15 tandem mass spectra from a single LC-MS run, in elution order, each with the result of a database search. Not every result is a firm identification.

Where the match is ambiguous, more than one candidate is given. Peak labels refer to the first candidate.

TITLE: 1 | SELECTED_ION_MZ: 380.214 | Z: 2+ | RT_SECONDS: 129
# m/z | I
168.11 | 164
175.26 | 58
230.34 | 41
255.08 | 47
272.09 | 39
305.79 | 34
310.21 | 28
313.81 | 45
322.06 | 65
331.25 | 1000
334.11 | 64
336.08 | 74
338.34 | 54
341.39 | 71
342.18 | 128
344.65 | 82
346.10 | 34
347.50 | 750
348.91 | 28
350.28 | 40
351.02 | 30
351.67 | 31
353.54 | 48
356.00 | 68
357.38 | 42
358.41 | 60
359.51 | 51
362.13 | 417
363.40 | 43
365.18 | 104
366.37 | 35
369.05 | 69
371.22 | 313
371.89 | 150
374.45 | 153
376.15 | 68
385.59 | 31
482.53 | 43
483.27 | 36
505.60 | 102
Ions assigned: no assignments
Assignment: unidentified

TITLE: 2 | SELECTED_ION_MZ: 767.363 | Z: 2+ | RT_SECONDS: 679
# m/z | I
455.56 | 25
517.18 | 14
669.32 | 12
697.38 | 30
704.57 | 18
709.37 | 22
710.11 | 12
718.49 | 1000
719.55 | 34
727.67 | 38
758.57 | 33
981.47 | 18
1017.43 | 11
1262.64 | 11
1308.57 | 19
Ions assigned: 517.18 y4, 1017.43 b6, 1262.64 b8 +MN, 455.56 b2-H3PO4, 718.49 precursor-H3PO4++, 758.57 precursor-H2O++
Assignment: (tmt)-RS(ph)PTHEMNPR
Assignment confidence: 0.90
Bond coverage: 2 of 9 | Residues the ladder does not order: R1-E6, M7-N8, P9-R10

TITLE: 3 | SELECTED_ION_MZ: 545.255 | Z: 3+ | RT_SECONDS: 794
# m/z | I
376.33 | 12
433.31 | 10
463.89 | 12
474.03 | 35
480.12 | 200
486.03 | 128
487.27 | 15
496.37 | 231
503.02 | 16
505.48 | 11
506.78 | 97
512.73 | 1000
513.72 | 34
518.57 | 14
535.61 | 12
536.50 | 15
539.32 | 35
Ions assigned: 496.37 y2-NH3, 539.32 precursor-H2O+++
Assignment: (tmt)-RGS(ph)GS(ph)ESAHK(tmt)
Assignment confidence: 0.50
Next best: (tmt)-RGS(ph)GSES(ph)AHK(tmt), 0.25; (tmt)-RGSGS(ph)ES(ph)AHK(tmt), 0.10
Positional isomers that this scan does not fully resolve.

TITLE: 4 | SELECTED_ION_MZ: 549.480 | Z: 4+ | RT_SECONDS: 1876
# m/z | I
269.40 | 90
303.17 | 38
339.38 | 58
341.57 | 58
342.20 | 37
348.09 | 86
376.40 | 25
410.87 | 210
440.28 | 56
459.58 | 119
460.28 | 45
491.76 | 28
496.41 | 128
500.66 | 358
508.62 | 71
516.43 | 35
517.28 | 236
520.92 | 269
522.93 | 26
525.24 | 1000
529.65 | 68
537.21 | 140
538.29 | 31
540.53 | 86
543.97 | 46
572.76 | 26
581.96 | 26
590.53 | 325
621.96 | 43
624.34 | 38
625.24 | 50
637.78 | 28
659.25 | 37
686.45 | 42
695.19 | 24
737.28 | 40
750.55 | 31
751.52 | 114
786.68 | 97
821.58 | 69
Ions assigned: 303.17 y2 +QR, 440.28 y3 +H, 537.21 y4 +P, 269.40 y4++, 624.34 y5 +S, 348.09 y6++ +A, 590.53 y10++, 621.96 b8++, 686.45 b9++ +E, 786.68 b11++ +EA, 376.40 b5-H3PO4++, 459.58 b6-H3PO4++, 572.76 b8-H3PO4++, 737.28 b11-H3PO4++, 517.28 a3, 525.24 precursor-H3PO4++++, 538.29 y4 13C
Assignment: (tmt)-VSEHS(ph)S(ph)PEEEASPHQR
Assignment confidence: 0.70
Next best: (tmt)-VS(ph)EHSS(ph)PEEEASPHQR, 0.25
Positional isomers that this scan does not fully resolve.

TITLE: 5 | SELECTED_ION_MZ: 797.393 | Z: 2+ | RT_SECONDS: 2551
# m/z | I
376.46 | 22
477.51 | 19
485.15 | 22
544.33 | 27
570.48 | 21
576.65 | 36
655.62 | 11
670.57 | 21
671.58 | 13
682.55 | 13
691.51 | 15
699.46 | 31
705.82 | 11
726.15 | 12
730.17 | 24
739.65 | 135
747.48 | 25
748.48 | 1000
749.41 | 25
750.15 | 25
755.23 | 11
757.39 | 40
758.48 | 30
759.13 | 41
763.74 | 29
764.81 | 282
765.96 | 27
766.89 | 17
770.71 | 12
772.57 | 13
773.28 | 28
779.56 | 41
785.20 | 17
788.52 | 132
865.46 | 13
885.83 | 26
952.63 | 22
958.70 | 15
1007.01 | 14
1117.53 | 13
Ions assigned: 376.46 y1 +K(tmt), 576.65 y3 +VT, 952.63 y7, 544.33 b4-H3PO4, 748.48 precursor-H3PO4++, 788.52 precursor-H2O++
Assignment: (tmt)-TSGS(ph)SSSDVTK(tmt)
Assignment confidence: 0.25
Next best: (tmt)-TS(ph)GSSSSDVTK(tmt), 0.20; (tmt)-T(ph)SGSSSSDVTK(tmt), 0.10
Positional isomers that this scan does not fully resolve.

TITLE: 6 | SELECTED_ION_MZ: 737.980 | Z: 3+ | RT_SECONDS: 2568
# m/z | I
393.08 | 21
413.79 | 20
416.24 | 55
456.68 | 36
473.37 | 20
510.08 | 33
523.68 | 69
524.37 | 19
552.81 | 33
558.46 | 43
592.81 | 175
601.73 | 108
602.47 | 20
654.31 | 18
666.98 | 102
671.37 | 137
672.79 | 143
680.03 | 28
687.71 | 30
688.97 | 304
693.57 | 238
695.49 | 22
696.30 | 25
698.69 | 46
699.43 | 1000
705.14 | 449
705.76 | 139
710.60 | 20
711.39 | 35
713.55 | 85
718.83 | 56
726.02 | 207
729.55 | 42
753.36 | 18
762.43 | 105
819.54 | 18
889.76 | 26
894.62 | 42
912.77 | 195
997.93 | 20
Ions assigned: 416.24 y4, 671.37 y7 +PGT, 456.68 y10++ +PGS, 693.57 y14++, 699.43 b10++, 393.08 b6-H3PO4++, 601.73 b9-H3PO4++, 718.83 b11-H2O++, 762.43 b12-H2O++, 711.39 a4, 705.14 precursor-H3PO4+++
Assignment: (tmt)-S(ph)GERSGYSS(ph)PGSPGTPGSR
Assignment confidence: 0.25
Next best: (tmt)-SGERS(ph)GYSS(ph)PGSPGTPGSR, 0.25; (tmt)-S(ph)GERSGYS(ph)SPGSPGTPGSR, 0.10; (tmt)-SGERS(ph)GYS(ph)SPGSPGTPGSR, 0.10
Positional isomers that this scan does not fully resolve.

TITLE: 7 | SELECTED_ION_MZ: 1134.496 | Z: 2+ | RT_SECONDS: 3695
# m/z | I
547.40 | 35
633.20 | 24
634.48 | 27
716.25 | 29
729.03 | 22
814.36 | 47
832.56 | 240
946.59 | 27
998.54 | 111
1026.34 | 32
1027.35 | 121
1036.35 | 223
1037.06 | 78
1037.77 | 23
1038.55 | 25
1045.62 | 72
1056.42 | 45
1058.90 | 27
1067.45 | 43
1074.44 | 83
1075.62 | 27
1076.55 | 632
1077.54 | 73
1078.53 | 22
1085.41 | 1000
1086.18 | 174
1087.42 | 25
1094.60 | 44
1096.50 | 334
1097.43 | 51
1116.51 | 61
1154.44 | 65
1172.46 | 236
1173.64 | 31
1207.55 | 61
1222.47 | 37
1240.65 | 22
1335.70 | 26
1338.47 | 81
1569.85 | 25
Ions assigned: 547.40 y4, 634.48 y5 +S, 832.56 y7 +PT, 1096.50 y9 +PS(ph), 1569.85 y13, 814.36 b5, 1172.46 b8 +TEQ, 998.54 y9-H3PO4, 1207.55 y10-NH3, 1335.70 y11-H2O, 716.25 b5-H3PO4, 946.59 b7-H3PO4, 1026.34 b7-H2O, 1027.35 b7-NH3, 1074.44 b8-H3PO4, 1154.44 b8-H2O, 1338.47 b10-H3PO4, 1085.41 precursor-H3PO4++, 1075.62 b8-H3PO4 13C, 1097.43 y9 13C, 1173.64 b8 13C
Assignment: (tmt)-S(ph)QSSDTEQPS(ph)PTSGGGK(tmt)
Assignment confidence: 0.30
Next best: (tmt)-SQS(ph)SDTEQPS(ph)PTSGGGK(tmt), 0.30; (tmt)-SQSS(ph)DTEQPS(ph)PTSGGGK(tmt), 0.25
Positional isomers that this scan does not fully resolve.

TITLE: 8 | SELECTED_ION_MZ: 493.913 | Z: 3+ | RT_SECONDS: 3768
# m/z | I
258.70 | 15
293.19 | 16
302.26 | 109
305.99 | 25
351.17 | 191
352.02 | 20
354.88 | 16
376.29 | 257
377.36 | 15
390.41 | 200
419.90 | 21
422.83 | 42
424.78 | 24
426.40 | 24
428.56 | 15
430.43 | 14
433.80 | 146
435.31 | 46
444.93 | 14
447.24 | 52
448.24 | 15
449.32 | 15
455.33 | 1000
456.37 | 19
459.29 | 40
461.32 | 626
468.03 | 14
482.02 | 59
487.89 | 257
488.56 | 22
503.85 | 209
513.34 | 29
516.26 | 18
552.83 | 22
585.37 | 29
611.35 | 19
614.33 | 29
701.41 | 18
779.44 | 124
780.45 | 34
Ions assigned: 376.29 y1 +K(tmt), 447.24 y2 +A, 614.33 y3 +S(ph), 351.17 y4++ +S, 435.31 y6++ +PA, 779.44 b5, 390.41 b5++, 433.80 b6++ +S, 552.83 b8++ +S(ph)A, 302.26 y4-H3PO4++, 426.40 y6-H2O++, 513.34 b3-H3PO4, 424.78 b6-H2O++, 503.85 b8-H3PO4++, 461.32 precursor-H3PO4+++, 487.89 precursor-H2O+++, 377.36 y1 13C, 448.24 y2 13C, 780.45 b5 13C
Assignment: (tmt)-TVT(ph)PASS(ph)AK(tmt)
Assignment confidence: 0.80
Next best: (tmt)-T(ph)VTPASS(ph)AK(tmt), 0.15
Positional isomers that this scan does not fully resolve.

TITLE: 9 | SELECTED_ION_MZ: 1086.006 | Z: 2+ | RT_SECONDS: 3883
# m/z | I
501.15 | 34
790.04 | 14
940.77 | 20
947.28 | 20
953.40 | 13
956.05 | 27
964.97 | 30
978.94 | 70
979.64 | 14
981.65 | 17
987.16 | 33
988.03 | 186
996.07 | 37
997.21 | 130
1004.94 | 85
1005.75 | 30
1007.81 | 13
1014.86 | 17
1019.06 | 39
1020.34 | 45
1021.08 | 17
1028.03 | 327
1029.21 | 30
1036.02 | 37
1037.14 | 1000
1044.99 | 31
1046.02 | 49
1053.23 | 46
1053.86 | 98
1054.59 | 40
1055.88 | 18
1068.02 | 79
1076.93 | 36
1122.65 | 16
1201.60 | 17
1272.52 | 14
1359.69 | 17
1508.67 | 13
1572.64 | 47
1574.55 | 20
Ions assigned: 1053.23 y8, 1572.64 y12, 501.15 b3-H3PO4, 1020.34 b7-H3PO4, 1037.14 precursor-H3PO4++, 1076.93 precursor-H2O++
Assignment: (tmt)-TST(ph)PVRS(ph)PGGSTM(ox)MK(tmt)
Assignment confidence: 0.45
Next best: (tmt)-TS(ph)TPVRS(ph)PGGSTM(ox)MK(tmt), 0.15; (tmt)-T(ph)STPVRS(ph)PGGSTM(ox)MK(tmt), 0.10; (tmt)-T(ph)STPVRS(ph)PGGSTMM(ox)K(tmt), 0.10
Positional isomers that this scan does not fully resolve.

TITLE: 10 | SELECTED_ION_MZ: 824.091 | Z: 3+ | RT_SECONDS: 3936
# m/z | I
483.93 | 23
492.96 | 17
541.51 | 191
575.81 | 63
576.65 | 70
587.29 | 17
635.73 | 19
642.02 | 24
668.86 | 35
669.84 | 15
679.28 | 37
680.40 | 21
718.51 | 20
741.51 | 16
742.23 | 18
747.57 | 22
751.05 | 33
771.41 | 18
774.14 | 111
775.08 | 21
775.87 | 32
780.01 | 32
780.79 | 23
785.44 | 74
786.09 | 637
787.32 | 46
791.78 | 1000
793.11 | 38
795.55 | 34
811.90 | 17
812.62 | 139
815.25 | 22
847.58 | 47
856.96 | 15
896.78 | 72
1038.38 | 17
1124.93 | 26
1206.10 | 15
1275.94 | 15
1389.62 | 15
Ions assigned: no assignments
Assignment: unassigned

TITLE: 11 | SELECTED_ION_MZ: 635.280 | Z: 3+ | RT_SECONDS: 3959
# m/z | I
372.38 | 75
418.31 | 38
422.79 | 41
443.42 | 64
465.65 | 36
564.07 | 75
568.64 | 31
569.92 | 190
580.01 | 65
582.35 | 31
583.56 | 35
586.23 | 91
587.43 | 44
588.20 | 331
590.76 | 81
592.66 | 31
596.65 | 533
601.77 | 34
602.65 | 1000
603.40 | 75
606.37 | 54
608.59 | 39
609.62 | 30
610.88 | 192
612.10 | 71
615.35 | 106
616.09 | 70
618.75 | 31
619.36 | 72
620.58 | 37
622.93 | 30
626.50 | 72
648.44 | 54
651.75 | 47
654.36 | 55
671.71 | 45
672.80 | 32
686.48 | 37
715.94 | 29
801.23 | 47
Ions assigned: 418.31 y4, 372.38 b3-H3PO4++, 422.79 b4-H3PO4++, 580.01 b6-H3PO4++, 602.65 precursor-H3PO4+++
Assignment: (tmt)-K(tmt)SS(ph)TS(ph)FDDDAGR
Assignment confidence: 0.50
Next best: (tmt)-K(tmt)S(ph)STS(ph)FDDDAGR, 0.30; (tmt)-K(tmt)SST(ph)S(ph)FDDDAGR, 0.10; (tmt)-K(tmt)SS(ph)T(ph)SFDDDAGR, 0.05
Positional isomers that this scan does not fully resolve.

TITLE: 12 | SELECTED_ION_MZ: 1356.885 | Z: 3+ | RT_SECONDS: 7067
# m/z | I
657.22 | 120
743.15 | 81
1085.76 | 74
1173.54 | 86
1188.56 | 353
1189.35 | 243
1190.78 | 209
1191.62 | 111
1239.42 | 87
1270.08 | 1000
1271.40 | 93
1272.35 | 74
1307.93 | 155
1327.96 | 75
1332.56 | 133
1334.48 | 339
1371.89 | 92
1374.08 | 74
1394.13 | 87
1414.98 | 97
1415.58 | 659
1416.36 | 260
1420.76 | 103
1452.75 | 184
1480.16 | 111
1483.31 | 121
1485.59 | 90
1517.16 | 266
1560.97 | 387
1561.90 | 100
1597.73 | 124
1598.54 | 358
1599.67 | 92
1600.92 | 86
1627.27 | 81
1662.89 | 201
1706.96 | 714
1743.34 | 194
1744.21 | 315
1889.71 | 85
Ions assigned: no assignments
Assignment: unassigned

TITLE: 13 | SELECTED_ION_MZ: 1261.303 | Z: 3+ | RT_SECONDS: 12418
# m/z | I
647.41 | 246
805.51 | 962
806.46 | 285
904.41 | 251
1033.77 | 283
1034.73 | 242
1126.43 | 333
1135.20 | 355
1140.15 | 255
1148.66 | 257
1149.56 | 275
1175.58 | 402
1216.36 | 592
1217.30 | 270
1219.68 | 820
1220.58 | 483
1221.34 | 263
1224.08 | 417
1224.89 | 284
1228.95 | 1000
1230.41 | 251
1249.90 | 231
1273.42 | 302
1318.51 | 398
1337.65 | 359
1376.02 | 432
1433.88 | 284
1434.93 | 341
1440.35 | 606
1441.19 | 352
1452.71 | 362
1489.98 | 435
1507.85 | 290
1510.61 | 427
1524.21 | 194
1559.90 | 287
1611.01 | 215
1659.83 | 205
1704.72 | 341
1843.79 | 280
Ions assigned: 647.41 y4, 805.51 y6 +SA, 904.41 y7 +V, 1033.77 y8 +E, 1148.66 y9 +D, 1219.68 y10 +A, 1433.88 y12 +TL, 1452.71 y27-H3PO4++, 1126.43 b20-H3PO4++, 1524.21 b27-NH3++ or b27-H2O++, 1228.95 precursor-H3PO4+++, 806.46 y6 13C, 1220.58 y10 13C
Assignment: (tmt)-HLSNVSSTGSIDMVDS(ph)PQLATLADEVSASLAK(tmt)
Assignment confidence: 0.50
Next best: (tmt)-HLSNVSSTGS(ph)IDMVDSPQLATLADEVSASLAK(tmt), 0.10; (tmt)-HLSNVSS(ph)TGSIDMVDSPQLATLADEVSASLAK(tmt), 0.05; (tmt)-HLSNVS(ph)STGSIDMVDSPQLATLADEVSASLAK(tmt), 0.05
Positional isomers that this scan does not fully resolve.

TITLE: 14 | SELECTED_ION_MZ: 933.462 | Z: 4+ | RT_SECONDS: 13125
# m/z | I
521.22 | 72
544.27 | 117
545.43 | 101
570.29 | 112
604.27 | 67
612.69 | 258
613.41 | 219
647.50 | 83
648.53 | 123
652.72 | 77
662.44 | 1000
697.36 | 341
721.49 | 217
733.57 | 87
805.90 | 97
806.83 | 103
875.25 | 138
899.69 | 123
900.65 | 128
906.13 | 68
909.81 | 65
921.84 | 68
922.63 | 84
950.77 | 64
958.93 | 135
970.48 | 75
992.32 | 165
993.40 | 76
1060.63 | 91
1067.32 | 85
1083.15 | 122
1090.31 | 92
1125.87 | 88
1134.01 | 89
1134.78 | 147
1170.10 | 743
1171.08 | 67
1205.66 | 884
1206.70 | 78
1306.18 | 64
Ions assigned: 544.27 y3 +PAK(tmt), 970.48 y7, 697.36 y12++, 899.69 y16++, 992.32 y18++ +SV, 721.49 b5, 1060.63 b19++, 1134.01 b20++ +F, 648.53 y12-H3PO4++, 604.27 b4-H2O, 613.41 y4-H3PO4 or y10++
Assignment: (tmt)-GAS(ph)PVPESSLTADLLSVDAFAAPSPASTAS(ph)PAK(tmt)
Assignment confidence: 0.60
Next best: (tmt)-GASPVPESSLTADLLSVDAFAAPS(ph)PASTAS(ph)PAK(tmt), 0.05
Positional isomers that this scan does not fully resolve.

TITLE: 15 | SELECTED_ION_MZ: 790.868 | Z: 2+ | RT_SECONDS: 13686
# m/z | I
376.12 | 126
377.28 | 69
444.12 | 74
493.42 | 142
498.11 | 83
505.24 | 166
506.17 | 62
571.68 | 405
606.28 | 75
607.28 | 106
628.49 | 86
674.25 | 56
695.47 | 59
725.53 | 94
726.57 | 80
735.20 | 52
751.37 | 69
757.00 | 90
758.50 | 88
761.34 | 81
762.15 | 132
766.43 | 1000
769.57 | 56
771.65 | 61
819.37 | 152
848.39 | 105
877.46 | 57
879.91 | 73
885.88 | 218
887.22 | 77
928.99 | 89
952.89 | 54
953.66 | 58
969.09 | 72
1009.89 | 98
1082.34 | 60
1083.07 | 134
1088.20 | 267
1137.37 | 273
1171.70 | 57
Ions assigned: no assignments
Assignment: no peptide assigned

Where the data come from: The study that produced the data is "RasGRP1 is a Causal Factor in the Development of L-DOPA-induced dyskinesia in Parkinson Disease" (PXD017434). The sample was obtained from Mus musculus. Cleaved with trypsin. For these measurements the instrument was Orbitrap Fusion and fragmentation was done by CID. Low-resolution MS/MS; allow 0.5 m/z on fragment masses.